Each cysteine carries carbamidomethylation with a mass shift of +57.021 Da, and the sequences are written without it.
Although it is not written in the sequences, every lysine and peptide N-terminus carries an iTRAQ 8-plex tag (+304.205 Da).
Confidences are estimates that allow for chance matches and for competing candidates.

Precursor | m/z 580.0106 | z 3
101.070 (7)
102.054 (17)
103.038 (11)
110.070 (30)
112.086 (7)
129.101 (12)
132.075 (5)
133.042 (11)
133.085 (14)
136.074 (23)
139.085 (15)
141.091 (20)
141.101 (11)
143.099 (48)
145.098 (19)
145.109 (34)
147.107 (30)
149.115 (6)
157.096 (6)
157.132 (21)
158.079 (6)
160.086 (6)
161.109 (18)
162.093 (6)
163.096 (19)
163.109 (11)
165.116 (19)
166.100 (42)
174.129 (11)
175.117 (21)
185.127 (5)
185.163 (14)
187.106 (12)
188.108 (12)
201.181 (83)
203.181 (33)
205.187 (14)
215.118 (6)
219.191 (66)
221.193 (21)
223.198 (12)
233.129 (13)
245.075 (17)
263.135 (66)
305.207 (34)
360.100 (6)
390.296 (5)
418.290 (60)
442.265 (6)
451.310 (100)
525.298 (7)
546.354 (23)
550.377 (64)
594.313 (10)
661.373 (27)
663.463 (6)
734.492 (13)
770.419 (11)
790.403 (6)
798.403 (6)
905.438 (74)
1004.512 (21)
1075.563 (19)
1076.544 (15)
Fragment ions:
imm Q 101.070
imm E 102.054
cleaved tag 305.207
internal DED 360.100
a1 390.296
b1 418.290
y1 451.310
b2 546.354
y2 550.377
b3 661.373
y3 663.463
y4 734.492
b4 790.403
b5 905.438
b6 1004.512
b7 1075.563
Interpretation: LQDEDVAIVK
Chance of being right: 99%
Calculated monoisotopic mass: 1737.0134 Da | Precursor mass error: -2.0 ppm | Explained intensity: 35% | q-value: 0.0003 | Observed mass: 1737.010 Da

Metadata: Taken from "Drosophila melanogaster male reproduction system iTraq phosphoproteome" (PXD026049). Source organism: Drosophila melanogaster. The sample: material: male reproductive system (testis, accessory gland, ejaculatory duct, ejaculatory bulb); extract: TiO2 phosphopeptide enrichment; mixed conditions: Wolbachia wMel-infected and uninfected males, 3 replicates each. Peptides were produced with trypsin as the protease. The measurements used Q Exactive HF as the mass spectrometer and HCD for fragmentation.